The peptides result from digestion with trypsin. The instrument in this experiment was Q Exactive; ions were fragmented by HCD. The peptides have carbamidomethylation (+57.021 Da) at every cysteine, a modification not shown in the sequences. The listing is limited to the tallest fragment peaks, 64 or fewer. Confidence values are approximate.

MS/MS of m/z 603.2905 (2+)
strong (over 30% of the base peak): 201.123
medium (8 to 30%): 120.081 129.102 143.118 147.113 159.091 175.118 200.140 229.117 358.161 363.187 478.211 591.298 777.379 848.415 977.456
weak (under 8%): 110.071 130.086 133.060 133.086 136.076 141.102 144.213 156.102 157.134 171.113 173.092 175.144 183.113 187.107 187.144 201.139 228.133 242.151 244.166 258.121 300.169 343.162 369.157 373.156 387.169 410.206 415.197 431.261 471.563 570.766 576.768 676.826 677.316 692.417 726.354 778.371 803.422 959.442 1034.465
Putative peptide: DIEAWLDSEK
Estimated probability: 0.99
Other contenders: nothing close
Formula: C53H80N12O20
Calculated mass: 1204.5612 Da
Precursor error: +4.4 ppm
Bond coverage: 7 of 9
Residues whose order the peaks leave open: D1-I2, S8-E9
Ion assignments:
mz,ion
129.102,y1-H2O
130.086,y1-NH3
147.113,y1
159.091,imm W
201.123,a2
229.117,b2
300.169,int(WL)
358.161,b3
363.187,y3
369.157,int(EAW-H2O)
387.169,int(EAW)
415.197,int(WLD)
478.211,y4
591.298,y5
777.379,y6
848.415,y7
959.442,y8-H2O
977.456,y8